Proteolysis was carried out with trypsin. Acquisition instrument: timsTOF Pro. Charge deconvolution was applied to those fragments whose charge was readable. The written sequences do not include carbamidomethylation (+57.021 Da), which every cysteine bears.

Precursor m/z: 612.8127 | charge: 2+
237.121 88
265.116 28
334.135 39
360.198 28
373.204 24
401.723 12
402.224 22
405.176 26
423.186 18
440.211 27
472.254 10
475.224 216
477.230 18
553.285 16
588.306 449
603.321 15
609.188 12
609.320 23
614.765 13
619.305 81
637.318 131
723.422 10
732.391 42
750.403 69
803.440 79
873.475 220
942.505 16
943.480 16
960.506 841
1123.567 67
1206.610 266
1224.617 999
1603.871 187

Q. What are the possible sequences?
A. TYSAK[hydroxyisobutyryl]LDNAR
Probability correct: 0.90

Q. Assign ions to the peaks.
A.
- a2, 237.121
- b2, 265.116
- b3-H2O, 334.135
- y3, 360.198
- internal SAK[hydroxyisobutyryl], 373.204
- y6++, 401.723
- b4-H2O, 405.176
- b4, 423.186
- y4, 475.224
- y9-H2O++, 553.285
- y5, 588.306
- a5, 609.320
- b5-H2O, 619.305
- b5, 637.318
- b6-H2O, 732.391
- b6, 750.403
- y7, 873.475
- y8-H2O, 942.505
- y8-NH3, 943.480
- y8, 960.506
- y9, 1123.567
- precursor, 1224.617

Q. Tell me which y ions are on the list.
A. y3, y4, y5, y6, y7, y8 and y9.